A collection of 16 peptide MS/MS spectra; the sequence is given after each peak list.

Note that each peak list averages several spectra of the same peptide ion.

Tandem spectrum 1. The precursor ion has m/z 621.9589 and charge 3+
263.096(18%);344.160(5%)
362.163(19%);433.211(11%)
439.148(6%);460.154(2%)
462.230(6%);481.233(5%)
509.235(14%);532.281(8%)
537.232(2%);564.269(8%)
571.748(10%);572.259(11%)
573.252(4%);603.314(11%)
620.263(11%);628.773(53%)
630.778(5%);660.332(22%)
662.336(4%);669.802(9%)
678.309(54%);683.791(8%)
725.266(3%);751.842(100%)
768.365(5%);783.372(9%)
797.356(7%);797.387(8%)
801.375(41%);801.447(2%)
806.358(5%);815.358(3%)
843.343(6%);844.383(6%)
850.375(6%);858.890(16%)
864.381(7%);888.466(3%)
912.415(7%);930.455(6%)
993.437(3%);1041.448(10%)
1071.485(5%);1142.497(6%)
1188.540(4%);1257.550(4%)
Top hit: FDVFVNTEDHGAVGSGGR
Confidence in the match: very strong
Other candidates: none
Chemical formula: C80H118N24O28
Calculated monoisotopic mass: 1862.8547 Da
Cleavages seen: 13 of 17
Marked peaks:
ion	m/z
b2	263.096
b3-H2O	344.160
b3	362.163
y5	433.211
int(EDHG)	439.148
int(NTED)	460.154
int(FVNT)	462.230
a4	481.233
b4	509.235
y6	532.281
y12^2	571.748
y12^2+i	572.259
y7	603.314
y13-NH3^2	620.263
y13^2	628.773
y8	660.332
y14-NH3^2	669.802
y14^2	678.309
y15^2	751.842
y9	797.387
y16^2	801.375
b7-NH3	806.358
y17-NH3^2	850.375
y17^2	858.890
y10	912.415
y11	1041.448
y12	1142.497

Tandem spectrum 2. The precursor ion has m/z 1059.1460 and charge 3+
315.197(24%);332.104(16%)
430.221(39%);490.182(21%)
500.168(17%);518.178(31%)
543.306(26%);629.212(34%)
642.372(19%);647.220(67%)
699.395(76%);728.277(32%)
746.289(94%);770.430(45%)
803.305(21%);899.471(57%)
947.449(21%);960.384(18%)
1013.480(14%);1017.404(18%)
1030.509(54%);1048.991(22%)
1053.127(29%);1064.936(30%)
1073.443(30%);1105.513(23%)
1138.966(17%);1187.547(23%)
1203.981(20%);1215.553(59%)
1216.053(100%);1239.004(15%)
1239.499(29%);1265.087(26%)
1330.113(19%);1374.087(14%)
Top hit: ESDWEVGYNAMTDKYENLMEAGVIDPAK
Confidence in the match: very strong
Other candidates: none
Chemical formula: C138H207N33O49S2
Calculated monoisotopic mass: 3174.4162 Da
Cleavages seen: 15 of 27
Marked peaks:
ion	m/z
y3	315.197
b3	332.104
y4	430.221
a4	490.182
b4-H2O	500.168
b4	518.178
y5	543.306
b5-H2O	629.212
y6	642.372
b5	647.220
y7	699.395
b6-H2O	728.277
b6	746.289
y8	770.430
b7	803.305
y9	899.471
y17^2	947.449
y10-NH3	1013.480
y10	1030.509
prec-H2O^3	1053.127
b18-NH3^2	1064.936
b18^2	1073.443
y20^2	1105.513
b19^2	1138.966
y22^2	1215.553
y22^2+i	1216.053
b21^2	1239.004
b21^2+i	1239.499
y23^2	1265.087

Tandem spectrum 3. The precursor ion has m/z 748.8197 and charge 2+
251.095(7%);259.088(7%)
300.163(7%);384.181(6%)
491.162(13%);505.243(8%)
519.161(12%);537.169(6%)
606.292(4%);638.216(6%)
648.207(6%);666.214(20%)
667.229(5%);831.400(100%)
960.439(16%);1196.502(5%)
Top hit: EEDYEPQTGC(cam)LR
Confidence in the match: strong
Other candidates: none
Chemical formula: C61H93N17O25S
Calculated monoisotopic mass: 1495.6249 Da
Cleavages seen: 5 of 11
Marked peaks:
ion	m/z
b2	259.088
int(PQTG)	384.181
y4	505.243
b4-H2O	519.161
b4	537.169
y5	606.292
a5	638.216
b5-H2O	648.207
b5	666.214
y7	831.400
y8	960.439

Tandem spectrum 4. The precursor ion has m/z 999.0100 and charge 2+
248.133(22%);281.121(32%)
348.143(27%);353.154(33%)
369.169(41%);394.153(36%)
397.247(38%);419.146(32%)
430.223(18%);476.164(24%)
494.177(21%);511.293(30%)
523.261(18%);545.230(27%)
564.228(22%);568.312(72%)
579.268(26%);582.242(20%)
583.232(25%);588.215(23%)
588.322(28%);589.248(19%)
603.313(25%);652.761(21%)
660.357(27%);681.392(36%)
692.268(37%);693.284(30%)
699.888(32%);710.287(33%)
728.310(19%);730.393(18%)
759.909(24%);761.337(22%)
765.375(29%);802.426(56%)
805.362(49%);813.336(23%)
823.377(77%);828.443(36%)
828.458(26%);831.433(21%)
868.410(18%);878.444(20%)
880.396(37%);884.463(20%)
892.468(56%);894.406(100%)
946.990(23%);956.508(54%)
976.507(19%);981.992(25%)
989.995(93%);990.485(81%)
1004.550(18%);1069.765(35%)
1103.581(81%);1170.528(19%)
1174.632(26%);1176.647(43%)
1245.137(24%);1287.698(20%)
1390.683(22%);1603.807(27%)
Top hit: ETYSTQLAFQFLGNIHK
Confidence in the match: very strong
Other candidates: none
Chemical formula: C92H137N23O27
Calculated monoisotopic mass: 1996.0054 Da
Cleavages seen: 11 of 16
Marked peaks:
ion	m/z
b3	394.153
y3	397.247
int(STQL)	430.223
y4	511.293
b5-H2O	564.228
y5	568.312
b5	582.242
y6	681.392
b6-H2O	692.268
b6-H2O+i	693.284
y12-NH3^2	699.888
b6	710.287
y14^2	802.426
b7-H2O	805.362
b7	823.377
y7	828.458
b8	894.406
y8	956.508
prec-H2O^2	989.995
prec-NH3^2	990.485
y9	1103.581
y10	1174.632
y11	1287.698
y14	1603.807

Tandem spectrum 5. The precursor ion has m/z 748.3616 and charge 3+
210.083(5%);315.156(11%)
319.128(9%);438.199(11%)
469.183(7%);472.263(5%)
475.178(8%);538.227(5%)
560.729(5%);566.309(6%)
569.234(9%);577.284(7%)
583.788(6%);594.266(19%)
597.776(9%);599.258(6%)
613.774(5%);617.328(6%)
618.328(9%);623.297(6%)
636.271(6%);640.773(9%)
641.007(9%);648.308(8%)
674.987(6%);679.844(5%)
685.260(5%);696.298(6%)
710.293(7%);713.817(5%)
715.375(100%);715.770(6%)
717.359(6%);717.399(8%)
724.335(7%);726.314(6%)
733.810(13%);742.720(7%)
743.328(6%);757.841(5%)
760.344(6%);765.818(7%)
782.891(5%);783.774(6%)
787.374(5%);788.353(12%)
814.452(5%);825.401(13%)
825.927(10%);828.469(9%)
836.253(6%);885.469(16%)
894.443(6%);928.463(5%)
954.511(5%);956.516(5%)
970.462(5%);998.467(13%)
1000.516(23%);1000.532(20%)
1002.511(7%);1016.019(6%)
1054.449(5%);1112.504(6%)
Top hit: GFNFQFGSINMN(deam)GLPQFPAR
Confidence in the match: very strong
Other candidates: none
Chemical formula: C103H147N27O28S
Calculated monoisotopic mass: 2242.0630 Da
Cleavages seen: 10 of 19
Marked peaks:
ion	m/z
b3	319.128
y4-H2O	472.263
b5	594.266
y5	618.328
y11^2	623.297
y12^2	679.844
y6	715.375
y15^2	825.401
y7	828.469
y8	885.469
a9	970.462
b9	998.467
y9	1000.516
b10	1112.504

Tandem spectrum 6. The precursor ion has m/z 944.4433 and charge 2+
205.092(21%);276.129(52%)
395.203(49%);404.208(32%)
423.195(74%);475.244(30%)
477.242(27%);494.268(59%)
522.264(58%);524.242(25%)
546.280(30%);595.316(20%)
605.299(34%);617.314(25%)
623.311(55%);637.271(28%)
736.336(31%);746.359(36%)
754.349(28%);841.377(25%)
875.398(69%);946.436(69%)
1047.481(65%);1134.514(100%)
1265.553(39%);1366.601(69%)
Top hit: GFAFVTMSTAEEAAAAADK
Confidence in the match: very strong
Other candidates: none
Chemical formula: C82H126N20O29S
Calculated monoisotopic mass: 1886.8720 Da
Cleavages seen: 14 of 18
Marked peaks:
ion	m/z
b2	205.092
b3	276.129
a4	395.203
y4	404.208
b4	423.195
y5	475.244
a5	494.268
b5	522.264
y11^2	524.242
y6	546.280
a6	595.316
b6-H2O	605.299
y7	617.314
b6	623.311
b7-H2O	736.336
y8	746.359
b7	754.349
b8	841.377
y9	875.398
y10	946.436
y11	1047.481
y12	1134.514
y13	1265.553
y14	1366.601

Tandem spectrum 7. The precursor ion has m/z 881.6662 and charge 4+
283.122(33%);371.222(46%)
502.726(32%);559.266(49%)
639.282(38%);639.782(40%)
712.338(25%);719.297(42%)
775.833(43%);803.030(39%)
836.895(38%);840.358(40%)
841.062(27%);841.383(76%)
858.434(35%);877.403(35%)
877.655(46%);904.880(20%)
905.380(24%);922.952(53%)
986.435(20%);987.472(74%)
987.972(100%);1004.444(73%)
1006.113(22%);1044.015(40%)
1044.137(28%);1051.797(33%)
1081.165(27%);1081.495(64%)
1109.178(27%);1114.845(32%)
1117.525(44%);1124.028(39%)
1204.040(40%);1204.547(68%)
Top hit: EKIPDEEYIC(cam)C(cam)LEEAEMVRPGEHVTILTY
Confidence in the match: strong
Other candidates: none
Chemical formula: C153H239N37O52S3
Calculated monoisotopic mass: 3522.6357 Da
Cleavages seen: 12 of 28
Marked peaks:
ion	m/z
y2	283.122
b3	371.222
b8^2	502.726
b9^2	559.266
b10^2	639.282
b10^2+i	639.782
b6	712.338
b11^2	719.297
b12^2	775.833
y20^3	803.030
b13^2	840.358
b7	841.383
y15^2	858.434
prec-NH3^4	877.403
prec-NH3^4+i	877.655
b14^2	904.880
b14^2+i	905.380
y16^2	922.952
b8-H2O	986.435
y17^2	987.472
y17^2+i	987.972
b8	1004.444
y18^2	1044.015
y26^3	1051.797
b27^3	1081.165
b27^3+i	1081.495
b28^3	1114.845
b9	1117.525
y19^2	1124.028
y20^2	1204.040
y20^2+i	1204.547

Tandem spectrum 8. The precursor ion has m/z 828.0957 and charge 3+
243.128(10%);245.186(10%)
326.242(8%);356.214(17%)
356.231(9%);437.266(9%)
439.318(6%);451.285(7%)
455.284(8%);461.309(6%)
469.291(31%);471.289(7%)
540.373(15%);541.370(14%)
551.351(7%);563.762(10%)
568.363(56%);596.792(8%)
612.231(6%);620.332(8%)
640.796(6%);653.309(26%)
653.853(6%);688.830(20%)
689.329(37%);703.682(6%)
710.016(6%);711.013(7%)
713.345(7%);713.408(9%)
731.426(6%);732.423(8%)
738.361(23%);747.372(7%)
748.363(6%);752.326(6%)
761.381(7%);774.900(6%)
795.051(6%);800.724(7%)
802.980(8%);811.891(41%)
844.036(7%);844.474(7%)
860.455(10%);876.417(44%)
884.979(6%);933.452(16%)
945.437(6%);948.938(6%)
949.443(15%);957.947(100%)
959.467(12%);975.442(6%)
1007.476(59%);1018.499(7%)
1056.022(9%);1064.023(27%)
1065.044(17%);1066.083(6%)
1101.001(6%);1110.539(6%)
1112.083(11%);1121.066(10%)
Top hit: ELLLVYEFVAN(deam)GTVADHLHGQR
Confidence in the match: very strong
Other candidates: none
Chemical formula: C112H172N30O34
Calculated monoisotopic mass: 2481.2652 Da
Cleavages seen: 10 of 21
Marked peaks:
ion	m/z
b2	243.128
int(LLV)	326.242
b3	356.214
int(LLLV)	439.318
b4-H2O	451.285
b4	469.291
a5	540.373
b5	568.363
y12^2	653.309
y13^2	688.830
b6-H2O	713.408
b6	731.426
y14^2	738.361
y20^3	747.372
y15^2	811.891
b7	860.455
y16^2	876.417
y8	933.452
y17-H2O^2	948.938
y17-NH3^2	949.443
y17^2	957.947
y18^2	1007.476
y19^2	1064.023

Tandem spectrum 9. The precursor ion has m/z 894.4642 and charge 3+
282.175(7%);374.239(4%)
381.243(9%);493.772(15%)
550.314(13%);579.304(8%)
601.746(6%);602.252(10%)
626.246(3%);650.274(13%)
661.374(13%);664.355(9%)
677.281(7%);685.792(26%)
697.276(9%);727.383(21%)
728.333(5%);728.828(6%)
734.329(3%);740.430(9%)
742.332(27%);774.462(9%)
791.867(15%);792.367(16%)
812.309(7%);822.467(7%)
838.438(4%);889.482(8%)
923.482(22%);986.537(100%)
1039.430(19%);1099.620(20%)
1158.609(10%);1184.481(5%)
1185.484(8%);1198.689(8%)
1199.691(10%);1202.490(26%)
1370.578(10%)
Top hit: GGGGGGGPEADLNYPAIVLPDLGGTVTVK
Confidence in the match: strong
Other candidates: none
Chemical formula: C118H189N31O40
Calculated monoisotopic mass: 2680.3708 Da
Cleavages seen: 12 of 28
Marked peaks:
ion	m/z
int(PAI)	282.175
int(PAIV)	381.243
y10^2	493.772
y11^2	550.314
b9	626.246
y7	661.374
b10	697.276
y15^2	740.430
y8	774.462
b11	812.309
y9	889.482
y10	986.537
b13	1039.430
y11	1099.620
b14-H2O	1184.481
y12	1198.689
y12+i	1199.691
b14	1202.490
b16	1370.578

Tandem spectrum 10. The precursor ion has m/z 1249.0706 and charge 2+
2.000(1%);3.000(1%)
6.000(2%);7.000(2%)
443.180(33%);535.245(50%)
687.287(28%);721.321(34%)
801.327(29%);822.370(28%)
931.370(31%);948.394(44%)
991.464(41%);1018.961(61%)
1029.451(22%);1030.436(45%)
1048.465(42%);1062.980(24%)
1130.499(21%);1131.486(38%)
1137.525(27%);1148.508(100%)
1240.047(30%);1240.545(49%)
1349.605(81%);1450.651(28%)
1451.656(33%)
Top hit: GTNTSPENFVTPDFPATWGAMEK
Confidence in the match: strong
Other candidates: none
Chemical formula: C111H161N27O37S
Calculated monoisotopic mass: 2496.1267 Da
Cleavages seen: 10 of 22
Marked peaks:
ion	m/z
b5-H2O	443.180
y5	535.245
b7	687.287
y6	721.321
b8	801.327
y7	822.370
b9-NH3	931.370
b9	948.394
y18^2	1018.961
b10-H2O	1029.451
b10-NH3	1030.436
b11-H2O	1130.499
b11-NH3	1131.486
y10	1137.525
b11	1148.508
prec-H2O^2	1240.047
prec-NH3^2	1240.545
y12	1349.605
y13	1450.651
y13+i	1451.656

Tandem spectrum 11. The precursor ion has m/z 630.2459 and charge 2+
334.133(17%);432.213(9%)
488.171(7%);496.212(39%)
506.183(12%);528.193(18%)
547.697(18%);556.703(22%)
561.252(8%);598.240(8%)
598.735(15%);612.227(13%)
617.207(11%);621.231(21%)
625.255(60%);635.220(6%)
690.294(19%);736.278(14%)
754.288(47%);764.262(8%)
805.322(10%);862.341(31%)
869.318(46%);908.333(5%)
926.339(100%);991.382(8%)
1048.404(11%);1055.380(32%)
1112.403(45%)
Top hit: FGEGDEESM(ox)SR
Confidence in the match: very strong
Other candidates: none
Chemical formula: C49H74N14O23S
Calculated monoisotopic mass: 1258.4772 Da
Cleavages seen: 7 of 10
Marked peaks:
ion	m/z
b3	334.133
y4-CH4SO	432.213
b5-H2O	488.171
y4	496.212
b5	506.183
y9^2	528.193
y10-H2O^2	547.697
y10^2	556.703
y5-CH4SO	561.252
prec-CH4SO^2	598.240
b6-H2O	617.207
prec-H2O^2	621.231
y5	625.255
b6	635.220
y6-CH4SO	690.294
y6-H2O	736.278
y6	754.288
b7	764.262
y7-CH4SO	805.322
y8-CH4SO	862.341
y7	869.318
y8-H2O	908.333
y8	926.339
y9-CH4SO	991.382
y10-CH4SO	1048.404
y9	1055.380
y10	1112.403

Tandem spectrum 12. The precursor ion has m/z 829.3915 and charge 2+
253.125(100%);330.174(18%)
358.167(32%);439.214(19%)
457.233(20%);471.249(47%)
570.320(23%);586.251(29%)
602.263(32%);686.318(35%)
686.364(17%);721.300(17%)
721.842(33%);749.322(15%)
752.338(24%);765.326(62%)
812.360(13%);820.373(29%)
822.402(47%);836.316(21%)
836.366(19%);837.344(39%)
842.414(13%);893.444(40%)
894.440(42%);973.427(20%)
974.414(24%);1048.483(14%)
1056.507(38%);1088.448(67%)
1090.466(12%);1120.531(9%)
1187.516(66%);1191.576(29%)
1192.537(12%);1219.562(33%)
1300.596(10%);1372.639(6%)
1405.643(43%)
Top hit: GSAAAIVDHAYYWPH
Confidence in the match: very strong
Other candidates: none
Chemical formula: C78H104N20O21
Calculated monoisotopic mass: 1656.7685 Da
Cleavages seen: 11 of 14
Marked peaks:
ion	m/z
y2	253.125
a5	330.174
b5	358.167
y3	439.214
b6	471.249
b7	570.320
y4	602.263
y11^2	686.318
y12^2	721.842
y5	765.326
prec-H2O^2	820.373
b9	822.402
y6	836.366
b10	893.444
b10+i	894.440
y7	973.427
b11	1056.507
y8	1088.448
y9	1187.516
a12	1191.576
b12	1219.562
y10	1300.596
b13	1405.643

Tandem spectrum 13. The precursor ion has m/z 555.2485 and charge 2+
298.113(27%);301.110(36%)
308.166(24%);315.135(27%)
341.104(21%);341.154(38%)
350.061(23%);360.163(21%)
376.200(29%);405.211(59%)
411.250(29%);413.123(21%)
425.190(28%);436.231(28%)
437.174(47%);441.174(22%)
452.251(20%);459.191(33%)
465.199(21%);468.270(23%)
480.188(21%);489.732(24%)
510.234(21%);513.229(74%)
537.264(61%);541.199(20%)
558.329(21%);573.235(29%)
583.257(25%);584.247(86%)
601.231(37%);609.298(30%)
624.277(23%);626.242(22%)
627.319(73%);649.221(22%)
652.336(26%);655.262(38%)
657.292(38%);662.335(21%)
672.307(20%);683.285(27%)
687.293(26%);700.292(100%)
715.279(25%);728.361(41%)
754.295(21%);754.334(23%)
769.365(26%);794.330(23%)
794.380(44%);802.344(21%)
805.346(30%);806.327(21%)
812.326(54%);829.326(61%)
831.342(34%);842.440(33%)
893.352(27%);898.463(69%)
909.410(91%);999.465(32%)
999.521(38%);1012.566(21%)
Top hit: GDQWNVEVY
Confidence in the match: strong
Other candidates: none
Chemical formula: C50H68N12O17
Calculated monoisotopic mass: 1108.4825 Da
Cleavages seen: 4 of 8
Marked peaks:
ion	m/z
b3	301.110
a5	573.235
b5	601.231
a6	672.307
b6-NH3	683.285
b6	700.292
b7-NH3	812.326
b7	829.326

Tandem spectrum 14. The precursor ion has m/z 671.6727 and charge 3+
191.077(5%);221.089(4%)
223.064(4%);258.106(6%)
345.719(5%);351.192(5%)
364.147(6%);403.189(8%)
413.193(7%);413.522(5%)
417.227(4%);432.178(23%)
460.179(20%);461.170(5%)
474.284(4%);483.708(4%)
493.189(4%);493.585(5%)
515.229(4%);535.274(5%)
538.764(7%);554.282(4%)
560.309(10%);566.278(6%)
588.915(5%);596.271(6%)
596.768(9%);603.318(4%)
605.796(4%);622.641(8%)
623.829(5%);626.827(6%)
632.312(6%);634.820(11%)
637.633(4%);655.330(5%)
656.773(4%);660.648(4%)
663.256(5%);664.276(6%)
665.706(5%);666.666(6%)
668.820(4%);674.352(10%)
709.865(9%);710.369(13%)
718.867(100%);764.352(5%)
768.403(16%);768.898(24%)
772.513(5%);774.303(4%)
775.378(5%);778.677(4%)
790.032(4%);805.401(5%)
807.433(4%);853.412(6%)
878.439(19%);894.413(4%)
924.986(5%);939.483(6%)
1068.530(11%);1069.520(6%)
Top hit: EQGYVPATVEEHLQVSAR
Confidence in the match: strong
Other candidates: none
Chemical formula: C87H137N25O30
Calculated monoisotopic mass: 2011.9963 Da
Cleavages seen: 7 of 17
Source protein: Alpha-terpineol synthase, chloroplastic (TPS26, A0A1D6LTV0)
Protein positions: 459-476
Protein's organism: Zea mays
Marked peaks:
ion	m/z
int(GY)	221.089
b2	258.106
b4-H2O	460.179
b4-NH3	461.170
y5	560.309
y11^2	634.820
y13-H2O^2	709.865
y13-NH3^2	710.369
y13^2	718.867
y14^2	768.403
y14^2+i	768.898
y16^2	878.439
y8	939.483
y9	1068.530
y9+i	1069.520

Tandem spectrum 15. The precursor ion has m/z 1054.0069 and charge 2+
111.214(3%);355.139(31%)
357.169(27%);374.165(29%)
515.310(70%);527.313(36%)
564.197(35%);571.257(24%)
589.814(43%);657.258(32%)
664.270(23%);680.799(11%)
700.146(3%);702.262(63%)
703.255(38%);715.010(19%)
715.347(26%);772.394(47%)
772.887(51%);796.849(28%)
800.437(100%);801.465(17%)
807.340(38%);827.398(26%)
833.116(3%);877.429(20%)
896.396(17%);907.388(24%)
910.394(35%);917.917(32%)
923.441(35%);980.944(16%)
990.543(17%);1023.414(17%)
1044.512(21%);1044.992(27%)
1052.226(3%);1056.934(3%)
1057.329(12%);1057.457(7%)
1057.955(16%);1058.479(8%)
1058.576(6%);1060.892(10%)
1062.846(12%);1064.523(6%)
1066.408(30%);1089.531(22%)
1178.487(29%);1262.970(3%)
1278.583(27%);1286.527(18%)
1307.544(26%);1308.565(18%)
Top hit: FDWDHPMHLQPTSPTAVK
Confidence in the match: strong
Other candidates: none
Chemical formula: C96H139N25O27S
Calculated monoisotopic mass: 2105.9993 Da
Cleavages seen: 6 of 17
Marked peaks:
ion	m/z
int(SPTA)	357.169
y5	515.310
b4	564.197
y11^2	589.814
y14^2	772.394
y14^2+i	772.887
b13^2	796.849
y8	800.437
b17^2	980.944
prec-H2O^2	1044.992
b8	1066.408
b10	1307.544
b10+i	1308.565

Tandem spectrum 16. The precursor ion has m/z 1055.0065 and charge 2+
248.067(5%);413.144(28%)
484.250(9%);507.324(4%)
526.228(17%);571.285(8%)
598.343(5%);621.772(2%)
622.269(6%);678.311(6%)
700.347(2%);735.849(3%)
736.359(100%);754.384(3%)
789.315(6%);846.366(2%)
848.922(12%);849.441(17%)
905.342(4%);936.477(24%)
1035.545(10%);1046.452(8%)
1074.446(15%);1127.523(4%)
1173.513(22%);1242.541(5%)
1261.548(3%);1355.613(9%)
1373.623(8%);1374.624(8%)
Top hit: ETVEQSDDGLVSLPLIC(cam)SF
Confidence in the match: strong
Other candidates: none
Chemical formula: C91H145N21O34S
Calculated monoisotopic mass: 2107.9984 Da
Cleavages seen: 7 of 18
Marked peaks:
ion	m/z
int(C(cam)S)	248.067
y3	413.144
int(PLIC(cam))	484.250
y4	526.228
int(PLIC(cam)S)	571.285
y6	736.359
b7	789.315
y7	849.441
y8	936.477
y9	1035.545
a10	1046.452
b10	1074.446
b11	1173.513
b12-H2O	1242.541
b13-H2O	1355.613
b13	1373.623
b13+i	1374.624

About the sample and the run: The sample under study is from Zea mays. The spectra were recorded with CID fragmentation.